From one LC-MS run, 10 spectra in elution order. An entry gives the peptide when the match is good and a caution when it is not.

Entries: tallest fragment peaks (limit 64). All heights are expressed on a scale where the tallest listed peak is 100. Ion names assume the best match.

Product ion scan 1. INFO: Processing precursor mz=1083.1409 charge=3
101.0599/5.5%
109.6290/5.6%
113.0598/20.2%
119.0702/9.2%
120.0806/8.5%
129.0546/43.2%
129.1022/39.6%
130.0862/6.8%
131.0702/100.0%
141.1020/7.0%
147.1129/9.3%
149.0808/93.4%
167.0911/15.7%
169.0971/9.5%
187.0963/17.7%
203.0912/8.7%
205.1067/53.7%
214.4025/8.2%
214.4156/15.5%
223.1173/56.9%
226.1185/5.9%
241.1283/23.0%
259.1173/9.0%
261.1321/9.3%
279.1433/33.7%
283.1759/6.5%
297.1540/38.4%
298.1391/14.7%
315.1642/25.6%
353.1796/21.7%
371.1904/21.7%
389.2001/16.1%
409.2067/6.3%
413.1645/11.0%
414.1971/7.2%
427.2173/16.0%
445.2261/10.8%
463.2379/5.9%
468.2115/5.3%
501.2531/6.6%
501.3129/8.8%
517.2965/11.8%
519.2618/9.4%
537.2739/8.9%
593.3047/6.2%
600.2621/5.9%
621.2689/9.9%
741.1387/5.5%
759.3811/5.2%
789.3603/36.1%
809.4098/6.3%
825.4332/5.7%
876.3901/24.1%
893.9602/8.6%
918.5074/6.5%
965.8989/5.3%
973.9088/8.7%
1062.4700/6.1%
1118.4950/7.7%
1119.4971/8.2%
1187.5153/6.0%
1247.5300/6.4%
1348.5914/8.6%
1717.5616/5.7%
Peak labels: 129.1022 y1-H2O+, 130.0862 y1-NH3+, 147.1129 y1+, 414.1971 b4+, 468.2115 b5-NH3+, 600.2621 b6+, 621.2689 y5+, 789.3603 y7+, 876.3901 y8+, 973.9088 y18++, 1118.4950 y10+, 1119.4971 y10+ iso1, 1187.5153 b11+, 1247.5300 y11+, 1348.5914 y12+
Best match: QADVADQQTTELPAEN[+0.9840]GETENQSPASEEEK via the M+1 peak (strong)
Modifications: deamidation on N16; Share of listed intensity explained: 18%; Bond coverage: 11 of 29; Order taken from the database: Q1-V4, A5-D6, Q7-E11, P13-E18, N21-Q22, P24-A25, S26-E29

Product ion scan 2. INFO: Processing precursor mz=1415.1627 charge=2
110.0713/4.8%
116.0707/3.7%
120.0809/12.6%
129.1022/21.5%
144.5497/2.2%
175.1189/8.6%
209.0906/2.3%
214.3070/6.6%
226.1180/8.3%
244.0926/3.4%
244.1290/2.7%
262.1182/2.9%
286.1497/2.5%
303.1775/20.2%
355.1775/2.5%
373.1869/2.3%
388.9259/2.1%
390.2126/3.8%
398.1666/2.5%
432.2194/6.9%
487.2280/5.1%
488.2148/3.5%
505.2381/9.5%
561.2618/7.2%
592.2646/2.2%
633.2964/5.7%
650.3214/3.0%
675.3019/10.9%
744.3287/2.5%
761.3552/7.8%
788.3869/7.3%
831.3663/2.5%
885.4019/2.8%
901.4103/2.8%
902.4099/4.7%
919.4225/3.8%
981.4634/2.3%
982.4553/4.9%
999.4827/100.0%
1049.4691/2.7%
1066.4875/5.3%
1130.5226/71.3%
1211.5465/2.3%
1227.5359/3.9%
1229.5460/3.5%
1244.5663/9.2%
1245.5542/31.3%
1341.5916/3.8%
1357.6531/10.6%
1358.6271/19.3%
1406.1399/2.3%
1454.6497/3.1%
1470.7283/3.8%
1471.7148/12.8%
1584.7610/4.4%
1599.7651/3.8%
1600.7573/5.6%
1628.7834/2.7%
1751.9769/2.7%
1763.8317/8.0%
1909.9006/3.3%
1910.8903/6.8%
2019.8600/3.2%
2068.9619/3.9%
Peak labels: 120.0809 imm. F, 175.1189 y1+, 244.0926 internal DQ, 244.1290 internal KD, 262.1182 b2+, 286.1497 y2-NH3+, 303.1775 y2+, 373.1869 b3-NH3+, 390.2126 b3+, 432.2194 y3+, 487.2280 b4-H2O+, 488.2148 b4-NH3+, 505.2381 b4+, 561.2618 y4+, 633.2964 b5+, 675.3019 y5+, 744.3287 b6-NH3+, 761.3552 b6+, 788.3869 y6+, 831.3663 b7-NH3+, 885.4019 y7-NH3+, 901.4103 b8-H2O+, 919.4225 b8+, 981.4634 y8-H2O+, 982.4553 y8-NH3+, 999.4827 y8+, 1049.4691 b9-NH3+, 1066.4875 b9+, 1130.5226 y9+, 1211.5465 b10-H2O+, 1227.5359 y10-H2O+, 1229.5460 b10+, 1245.5542 y10+, 1406.1399 p-H2O++, 1454.6497 b12-NH3+, 1471.7148 y12+, 1584.7610 b13+, 1600.7573 y13+, 1763.8317 y14+, 1910.8903 y15+, 2068.9619 y17+
Best match: FNKDQQSAFYEILN[+0.9840]MPNLNEEQR (very strong)
Modifications: deamidation on N14; Share of listed intensity explained: 76%; Bond coverage: 18 of 22; Order taken from the database: F1-N2, S7-A8, P16-N17

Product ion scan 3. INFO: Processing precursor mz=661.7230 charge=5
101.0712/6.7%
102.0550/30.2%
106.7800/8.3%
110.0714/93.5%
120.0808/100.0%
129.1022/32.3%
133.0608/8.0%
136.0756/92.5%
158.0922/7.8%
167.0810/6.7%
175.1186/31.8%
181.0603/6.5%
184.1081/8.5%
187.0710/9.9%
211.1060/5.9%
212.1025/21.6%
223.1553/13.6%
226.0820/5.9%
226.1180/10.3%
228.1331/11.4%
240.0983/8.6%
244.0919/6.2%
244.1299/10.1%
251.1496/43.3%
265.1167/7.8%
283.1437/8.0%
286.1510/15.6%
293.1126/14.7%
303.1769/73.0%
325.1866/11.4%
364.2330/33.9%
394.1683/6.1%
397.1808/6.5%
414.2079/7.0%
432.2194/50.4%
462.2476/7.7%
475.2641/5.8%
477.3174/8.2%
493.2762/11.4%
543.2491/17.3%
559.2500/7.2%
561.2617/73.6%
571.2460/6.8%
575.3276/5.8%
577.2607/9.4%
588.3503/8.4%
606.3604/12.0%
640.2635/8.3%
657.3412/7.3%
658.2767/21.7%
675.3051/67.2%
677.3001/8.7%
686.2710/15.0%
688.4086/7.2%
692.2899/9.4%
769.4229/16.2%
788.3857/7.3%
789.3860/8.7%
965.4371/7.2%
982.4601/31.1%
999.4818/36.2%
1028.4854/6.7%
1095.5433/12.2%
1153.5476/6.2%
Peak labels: 101.0712 imm. Q, 102.0550 imm. E, 110.0714 imm. H, 120.0808 imm. F, 136.0756 imm. Y, 158.0922 y1-NH3+, 175.1186 y1+, 184.1081 internal PN-CO, 187.0710 b2+, 212.1025 internal PN, 223.1553 internal LH-CO, 226.0820 internal NE-H2O, 228.1331 internal NL, 244.0919 internal NE, 244.1299 internal N[+0.9840]K, 251.1496 internal LH, 265.1167 internal YE-CO, 286.1510 y2-NH3+, 293.1126 internal YE, 303.1769 y2+, 325.1866 internal LPN, 364.2330 internal ILH, 414.2079 y3-H2O+, 432.2194 y3+, 462.2476 internal HLPN, 477.3174 internal ILHL, 493.2762 internal EILH, 543.2491 y4-H2O+, 559.2500 b5-H2O+, 561.2617 y4+, 577.2607 b5+, 658.2767 y5-NH3+, 675.3051 y5+, 692.2899 b6+, 788.3857 y6+, 982.4601 y8-NH3+, 999.4818 y8+, 1028.4854 b17++, 1095.5433 y9-NH3+, 1153.5476 b19++
Best match: ADN[+0.9840]KFN[+0.9840]KEQQNAFYEILHLPNLNEEQR (weak); or ADN[+0.9840]KFNKEQQN[+0.9840]AFYEILHLPNLNEEQR (very weak); or ADN[+0.9840]KFNKEQQ[+0.9840]NAFYEILHLPNLNEEQR (very weak); or ADN[+0.9840]KFNKEQ[+0.9840]QNAFYEILHLPNLNEEQR (very weak)
Localization is not certain.

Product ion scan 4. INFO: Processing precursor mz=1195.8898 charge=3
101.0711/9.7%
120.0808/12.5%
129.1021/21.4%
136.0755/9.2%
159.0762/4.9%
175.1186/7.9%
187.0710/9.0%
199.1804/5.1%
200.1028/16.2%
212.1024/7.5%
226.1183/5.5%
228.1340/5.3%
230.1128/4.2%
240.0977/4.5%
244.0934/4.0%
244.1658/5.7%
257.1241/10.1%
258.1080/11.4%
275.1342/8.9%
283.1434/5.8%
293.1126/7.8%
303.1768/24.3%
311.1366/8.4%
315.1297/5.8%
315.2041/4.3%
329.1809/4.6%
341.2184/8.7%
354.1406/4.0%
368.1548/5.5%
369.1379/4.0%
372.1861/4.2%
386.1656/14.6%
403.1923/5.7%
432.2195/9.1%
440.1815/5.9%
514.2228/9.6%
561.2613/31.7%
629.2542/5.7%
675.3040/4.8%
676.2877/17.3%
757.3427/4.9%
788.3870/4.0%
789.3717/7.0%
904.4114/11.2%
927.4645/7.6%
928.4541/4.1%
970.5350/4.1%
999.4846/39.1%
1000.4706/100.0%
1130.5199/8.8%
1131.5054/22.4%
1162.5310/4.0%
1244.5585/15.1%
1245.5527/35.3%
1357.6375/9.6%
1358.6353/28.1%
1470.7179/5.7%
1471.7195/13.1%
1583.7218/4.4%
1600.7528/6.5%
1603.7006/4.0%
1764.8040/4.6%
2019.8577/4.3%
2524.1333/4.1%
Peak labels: 101.0711 imm. Q, 120.0808 imm. F, 136.0755 imm. Y, 159.0762 a2+, 175.1186 y1+, 187.0710 b2+, 200.1028 internal AQ, 212.1024 internal PN, 228.1340 internal LN, 230.1128 a3+, 240.0977 b3-H2O+, 244.0934 internal QN[+0.9840], 257.1241 internal QQ, 258.1080 b3+, 283.1434 internal FY-CO, 293.1126 internal YE, 303.1768 y2+, 311.1366 internal FY, 315.1297 internal DAQ, 341.2184 internal ILN, 368.1548 b4-H2O+, 369.1379 b4-NH3+, 372.1861 internal QN[+0.9840]K, 386.1656 b4+, 432.2195 y3+, 440.1815 internal FYE, 514.2228 b5+, 561.2613 y4+, 629.2542 b6+, 676.2877 y5+, 757.3427 b7+, 789.3717 y6+, 904.4114 b8+, 1000.4706 y8+, 1131.5054 y9+, 1244.5585 b11-NH3+, 1245.5527 y10+, 1358.6353 y11+, 1471.7195 y12+, 1583.7218 y13-NH3+, 1600.7528 y13+
Best match: ADAQQN[+0.9840]KFNKDQQSAFYEILNMPNLN[+0.9840]EEQR (strong)
Modifications: deamidation on N6 and deamidation on N26; Share of listed intensity explained: 75%; Bond coverage: 19 of 29; Order taken from the database: A1-D2, N9-Y17, P23-N24

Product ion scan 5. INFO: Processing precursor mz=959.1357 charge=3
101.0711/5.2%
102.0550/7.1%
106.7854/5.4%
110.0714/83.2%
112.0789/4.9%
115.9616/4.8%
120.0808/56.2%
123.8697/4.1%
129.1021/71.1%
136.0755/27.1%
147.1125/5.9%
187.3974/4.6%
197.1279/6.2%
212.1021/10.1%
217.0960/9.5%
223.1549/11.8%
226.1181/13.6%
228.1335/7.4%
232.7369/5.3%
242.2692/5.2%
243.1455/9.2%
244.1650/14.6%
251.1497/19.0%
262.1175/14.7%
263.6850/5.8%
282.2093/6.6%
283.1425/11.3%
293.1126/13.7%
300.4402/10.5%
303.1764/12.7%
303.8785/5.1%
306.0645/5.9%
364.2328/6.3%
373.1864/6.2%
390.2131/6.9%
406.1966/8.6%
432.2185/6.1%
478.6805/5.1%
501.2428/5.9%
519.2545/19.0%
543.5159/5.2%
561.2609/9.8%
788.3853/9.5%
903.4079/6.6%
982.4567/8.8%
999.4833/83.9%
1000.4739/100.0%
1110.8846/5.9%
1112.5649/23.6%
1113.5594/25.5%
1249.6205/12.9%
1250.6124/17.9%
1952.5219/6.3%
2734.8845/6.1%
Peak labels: 101.0711 imm. Q, 102.0550 imm. E, 110.0714 imm. H, 120.0808 imm. F, 136.0755 imm. Y, 212.1021 internal PN, 223.1549 internal LH-CO, 228.1335 internal NL, 243.1455 internal NK, 251.1497 internal LH, 262.1175 b2+, 293.1126 internal YE, 303.1764 y2+, 364.2328 internal ILH, 373.1864 b3-NH3+, 390.2131 b3+, 406.1966 internal YEI, 432.2185 y3+, 501.2428 b4-H2O+, 519.2545 b4+, 561.2609 y4+, 788.3853 y6+, 982.4567 y8-NH3+, 999.4833 y8+, 1112.5649 y9+, 1113.5594 y9+ iso1, 1249.6205 y10+
Best match: FNKEQQN[+0.9840]AFYEILHLPNLNEEQR (very weak); or FNKEQQNAFYEILHLPN[+0.9840]LNEEQR (very weak); or FNKEQQ[+0.9840]NAFYEILHLPNLNEEQR (very weak); or FNKEQQNAFYEILHLPNLNEEQR via the M+1 peak (very weak)

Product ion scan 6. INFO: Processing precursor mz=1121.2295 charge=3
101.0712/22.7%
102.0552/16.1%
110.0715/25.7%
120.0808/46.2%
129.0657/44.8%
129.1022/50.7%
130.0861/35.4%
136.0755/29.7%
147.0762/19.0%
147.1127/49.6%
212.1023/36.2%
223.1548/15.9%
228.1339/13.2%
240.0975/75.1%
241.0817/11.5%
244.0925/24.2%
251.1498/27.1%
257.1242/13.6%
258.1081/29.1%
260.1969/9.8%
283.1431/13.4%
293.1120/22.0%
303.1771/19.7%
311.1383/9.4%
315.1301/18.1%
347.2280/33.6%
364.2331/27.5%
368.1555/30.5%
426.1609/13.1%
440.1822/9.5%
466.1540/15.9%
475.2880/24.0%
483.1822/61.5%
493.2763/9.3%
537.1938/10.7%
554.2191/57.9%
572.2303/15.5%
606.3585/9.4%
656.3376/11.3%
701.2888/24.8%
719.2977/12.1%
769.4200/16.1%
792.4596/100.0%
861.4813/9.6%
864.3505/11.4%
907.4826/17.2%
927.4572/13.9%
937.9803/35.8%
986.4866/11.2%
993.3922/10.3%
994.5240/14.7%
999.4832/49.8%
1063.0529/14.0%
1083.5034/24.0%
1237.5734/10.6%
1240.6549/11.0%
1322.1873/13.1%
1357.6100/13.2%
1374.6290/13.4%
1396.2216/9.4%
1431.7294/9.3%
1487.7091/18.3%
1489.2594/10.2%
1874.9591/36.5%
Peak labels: 101.0712 imm. Q, 102.0552 a1+, 110.0715 imm. H, 120.0808 imm. F, 129.1022 y1-H2O+, 130.0861 y1-NH3+, 136.0755 imm. Y, 147.1127 y1+, 212.1023 internal PN, 223.1548 internal LH-CO, 228.1339 internal NL, 240.0975 b2-H2O+, 241.0817 b2-NH3+, 244.0925 internal QN[+0.9840], 251.1498 internal LH, 257.1242 internal QQ, 258.1081 b2+, 260.1969 y2+, 283.1431 internal FY-CO, 293.1120 internal YE, 311.1383 internal FY, 315.1301 internal QN[+0.9840]A, 347.2280 y3+, 364.2331 internal ILH, 368.1555 b3-H2O+, 440.1822 internal FYE, 475.2880 y4+, 483.1822 b4-H2O+, 493.2763 internal EILH, 554.2191 b5-H2O+, 572.2303 b5+, 701.2888 b6-H2O+, 719.2977 b6+, 792.4596 y7+, 864.3505 b7-H2O+, 907.4826 y8+, 937.9803 y16++, 993.3922 b8-H2O+, 994.5240 y17++, 1063.0529 y18++, 1237.5734 b10+, 1240.6549 y21++, 1322.1873 y22++, 1357.6100 b11-NH3+, 1374.6290 b11+, 1431.7294 y12-H2O+, 1487.7091 b12+, 1874.9591 y16+
Best match: EQQN[+0.9840]AFYEILHLPNLTEEQRN[+0.9840]GFIQSLK (strong)
Modifications: deamidation on N4 and deamidation on N21; Share of listed intensity explained: 81%; Bond coverage: 13 of 27; Order taken from the database: E1-Q2, Q3-A5, E8-L10, P13-R20, G22-I24

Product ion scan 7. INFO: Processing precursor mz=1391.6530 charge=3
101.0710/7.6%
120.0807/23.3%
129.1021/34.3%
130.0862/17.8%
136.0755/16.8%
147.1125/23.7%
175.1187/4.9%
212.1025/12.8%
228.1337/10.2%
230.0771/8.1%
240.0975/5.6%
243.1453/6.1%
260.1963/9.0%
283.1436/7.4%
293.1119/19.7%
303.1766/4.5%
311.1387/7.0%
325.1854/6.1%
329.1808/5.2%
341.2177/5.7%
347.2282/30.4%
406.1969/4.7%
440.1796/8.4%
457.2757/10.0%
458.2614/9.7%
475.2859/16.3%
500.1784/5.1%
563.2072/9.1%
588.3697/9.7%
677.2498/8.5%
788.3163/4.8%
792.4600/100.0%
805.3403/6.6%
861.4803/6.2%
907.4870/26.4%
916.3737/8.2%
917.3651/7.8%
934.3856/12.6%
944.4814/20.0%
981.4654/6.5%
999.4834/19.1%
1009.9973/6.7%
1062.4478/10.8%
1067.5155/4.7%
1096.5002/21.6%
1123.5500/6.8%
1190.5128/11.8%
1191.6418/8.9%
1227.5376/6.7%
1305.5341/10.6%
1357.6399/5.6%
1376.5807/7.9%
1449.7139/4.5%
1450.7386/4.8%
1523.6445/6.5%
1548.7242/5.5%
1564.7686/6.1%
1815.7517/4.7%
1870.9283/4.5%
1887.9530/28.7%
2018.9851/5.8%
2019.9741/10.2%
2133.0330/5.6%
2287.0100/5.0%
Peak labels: 101.0710 imm. Q, 120.0807 imm. F, 129.1021 y1-H2O+, 130.0862 y1-NH3+, 136.0755 imm. Y, 147.1125 y1+, 212.1025 internal PN, 228.1337 internal LN, 230.0771 internal N[+0.9840]N, 243.1453 internal NK, 260.1963 y2+, 283.1436 internal FY-CO, 293.1119 internal YE, 311.1387 internal FY, 325.1854 internal PNL, 329.1808 internal IQS, 341.2177 internal ILN, 347.2282 y3+, 406.1969 internal YEI, 440.1796 internal FYE, 457.2757 y4-H2O+, 458.2614 y4-NH3+, 475.2859 y4+, 563.2072 b5+, 588.3697 y5+, 677.2498 b6+, 788.3163 b7-NH3+, 792.4600 y7+, 805.3403 b7+, 907.4870 y8+, 916.3737 b8-H2O+, 917.3651 b8-NH3+, 934.3856 b8+, 944.4814 y16++, 1009.9973 y17++, 1062.4478 b9+, 1123.5500 y19++, 1190.5128 b10+, 1191.6418 y10+, 1449.7139 y12+, 1870.9283 y16-NH3+, 1887.9530 y16+, 2018.9851 y17+, 2019.9741 y17+ iso1, 2133.0330 y18+
Best match: ADN[+0.9840]NFNKEQQNAFYEILNMPNLNEEQRN[+0.9840]GFIQSLK (weak); or ADNN[+0.9840]FNKEQQNAFYEILNMPNLNEEQRN[+0.9840]GFIQSLK (weak)
Localization is not certain.

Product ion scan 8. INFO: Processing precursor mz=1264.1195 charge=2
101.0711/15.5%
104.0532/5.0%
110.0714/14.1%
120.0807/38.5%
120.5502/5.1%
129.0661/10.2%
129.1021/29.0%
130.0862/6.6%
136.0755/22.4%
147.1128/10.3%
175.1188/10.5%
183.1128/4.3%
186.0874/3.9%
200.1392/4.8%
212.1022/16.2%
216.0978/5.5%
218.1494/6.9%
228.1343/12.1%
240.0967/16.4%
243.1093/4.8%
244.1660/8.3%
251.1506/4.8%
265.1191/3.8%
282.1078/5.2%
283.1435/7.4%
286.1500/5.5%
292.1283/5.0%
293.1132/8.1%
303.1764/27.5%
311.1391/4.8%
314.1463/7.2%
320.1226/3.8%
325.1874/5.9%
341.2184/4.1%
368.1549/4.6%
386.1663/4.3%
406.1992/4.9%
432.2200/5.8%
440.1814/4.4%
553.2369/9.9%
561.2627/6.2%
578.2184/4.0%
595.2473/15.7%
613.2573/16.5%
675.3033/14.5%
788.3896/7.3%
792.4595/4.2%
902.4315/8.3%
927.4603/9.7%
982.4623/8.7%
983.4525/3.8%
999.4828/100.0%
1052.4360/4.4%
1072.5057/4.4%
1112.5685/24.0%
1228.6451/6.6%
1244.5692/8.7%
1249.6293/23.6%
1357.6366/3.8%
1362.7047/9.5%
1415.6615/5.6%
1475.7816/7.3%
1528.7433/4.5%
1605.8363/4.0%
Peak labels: nothing assigned
Best match: no confident match

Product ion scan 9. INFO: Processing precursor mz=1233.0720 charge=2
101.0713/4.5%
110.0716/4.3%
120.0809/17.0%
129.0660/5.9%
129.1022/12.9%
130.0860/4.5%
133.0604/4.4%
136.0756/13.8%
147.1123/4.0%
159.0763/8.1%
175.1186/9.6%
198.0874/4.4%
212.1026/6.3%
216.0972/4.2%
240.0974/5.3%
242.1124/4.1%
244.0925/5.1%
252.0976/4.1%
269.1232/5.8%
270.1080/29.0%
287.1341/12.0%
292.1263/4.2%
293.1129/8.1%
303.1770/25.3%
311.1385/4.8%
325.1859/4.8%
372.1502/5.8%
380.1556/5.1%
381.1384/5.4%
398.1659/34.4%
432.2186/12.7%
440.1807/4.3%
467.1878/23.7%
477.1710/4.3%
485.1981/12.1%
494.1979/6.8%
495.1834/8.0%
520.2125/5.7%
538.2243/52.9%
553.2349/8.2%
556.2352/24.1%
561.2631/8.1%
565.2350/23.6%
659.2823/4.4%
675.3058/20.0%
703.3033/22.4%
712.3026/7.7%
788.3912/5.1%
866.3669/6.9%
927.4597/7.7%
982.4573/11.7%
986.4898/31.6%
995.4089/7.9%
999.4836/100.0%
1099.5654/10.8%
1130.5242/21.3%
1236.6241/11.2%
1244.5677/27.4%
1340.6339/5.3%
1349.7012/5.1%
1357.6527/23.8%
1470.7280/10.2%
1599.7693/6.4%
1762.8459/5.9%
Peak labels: 101.0713 imm. Q, 120.0809 imm. F, 136.0756 imm. Y, 159.0763 internal SA, 175.1186 y1+, 198.0874 internal QS-H2O, 212.1026 internal PN, 216.0972 internal QS, 242.1124 a2+, 244.0925 internal NE, 252.0976 b2-H2O+, 269.1232 internal QSA-H2O, 270.1080 b2+, 287.1341 internal QSA, 293.1129 internal YE, 303.1770 y2+, 311.1385 internal FY, 325.1859 internal PNL, 380.1556 b3-H2O+, 381.1384 b3-NH3+, 398.1659 b3+, 432.2186 y3+, 440.1807 internal FYE, 467.1878 b4-H2O+, 485.1981 b4+, 538.2243 b5-H2O+, 556.2352 b5+, 561.2631 y4+, 675.3058 y5+, 703.3033 b6+, 788.3912 y6+, 866.3669 b7+, 982.4573 y8-NH3+, 995.4089 b8+, 999.4836 y8+, 1130.5242 y9+, 1244.5677 y10+, 1340.6339 y11-NH3+, 1357.6527 y11+, 1470.7280 y12+, 1599.7693 y13+, 1762.8459 y14+
Best match: [+26.0157]-DQQSAFYEILNMPNLNEEQR (strong)
Modifications: an acetaldehyde adduct on the N-terminus; Share of listed intensity explained: 77%; Bond coverage: 17 of 19; Order taken from the database: D1-Q2, P13-N14

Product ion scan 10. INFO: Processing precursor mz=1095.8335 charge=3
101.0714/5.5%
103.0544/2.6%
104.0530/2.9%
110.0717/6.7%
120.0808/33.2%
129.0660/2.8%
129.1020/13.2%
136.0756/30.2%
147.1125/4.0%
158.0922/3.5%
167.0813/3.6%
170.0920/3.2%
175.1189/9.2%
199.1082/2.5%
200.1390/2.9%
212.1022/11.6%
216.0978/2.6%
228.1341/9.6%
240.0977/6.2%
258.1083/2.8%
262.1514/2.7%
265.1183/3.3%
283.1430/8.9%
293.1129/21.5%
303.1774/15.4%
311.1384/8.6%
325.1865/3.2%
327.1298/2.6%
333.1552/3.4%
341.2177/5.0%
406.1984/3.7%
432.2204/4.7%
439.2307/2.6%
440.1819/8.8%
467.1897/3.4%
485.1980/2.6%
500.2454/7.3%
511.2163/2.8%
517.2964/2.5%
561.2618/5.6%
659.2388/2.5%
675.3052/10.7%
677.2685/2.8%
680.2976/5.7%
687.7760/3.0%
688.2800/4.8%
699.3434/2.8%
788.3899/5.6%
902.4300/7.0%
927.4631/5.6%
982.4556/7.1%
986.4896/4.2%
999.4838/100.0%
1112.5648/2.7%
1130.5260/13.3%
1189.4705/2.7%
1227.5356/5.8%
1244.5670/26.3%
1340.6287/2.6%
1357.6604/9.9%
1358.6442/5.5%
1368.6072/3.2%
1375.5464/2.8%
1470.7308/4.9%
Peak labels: 101.0714 imm. Q, 104.0530 imm. M, 120.0808 imm. F, 136.0756 imm. Y, 158.0922 y1-NH3+, 175.1189 y1+, 200.1390 internal LN-CO, 212.1022 internal PN, 228.1341 internal LN, 240.0977 internal EQ-H2O, 258.1083 internal EQ, 265.1183 internal YE-CO, 283.1430 internal FY-CO, 293.1129 internal YE, 303.1774 y2+, 311.1384 internal FY, 325.1865 internal PNL, 341.2177 internal ILN, 406.1984 internal YEI, 432.2204 y3+, 439.2307 internal PNLN, 440.1819 internal FYE, 500.2454 y8++, 511.2163 internal AFYE, 561.2618 y4+, 659.2388 b6-NH3+, 675.3052 y5+, 788.3899 y6+, 902.4300 y7+, 982.4556 y8-NH3+, 999.4838 y8+, 1130.5260 y9+, 1227.5356 y10-NH3+, 1244.5670 y10+, 1340.6287 y11-NH3+, 1357.6604 y11+, 1470.7308 y12+
Best match: ADNNFNKEQQN[+0.9840]AFYEILNMPNLNEEQR via the M+1 peak (weak); or ADNNFNKEQ[+0.9840]QNAFYEILNMPNLNEEQR via the M+1 peak (very weak); or ADNNFN[+0.9840]KEQQN[+0.9840]AFYEILNMPNLNEEQR (very weak)

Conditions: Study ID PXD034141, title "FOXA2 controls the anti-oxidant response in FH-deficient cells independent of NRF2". The sample was obtained from Mus musculus. The sample: strain: Fh1fl/fl cell line; material: cells; genotype: wild type (Fh1 floxed); treatment: normal IgG pull-down; time: 48 hours culture; extract: RIME immunoprecipitation, on-bead tryptic digest. Proteins were digested with trypsin. Instrument = Q Exactive HF; fragmentation = HCD.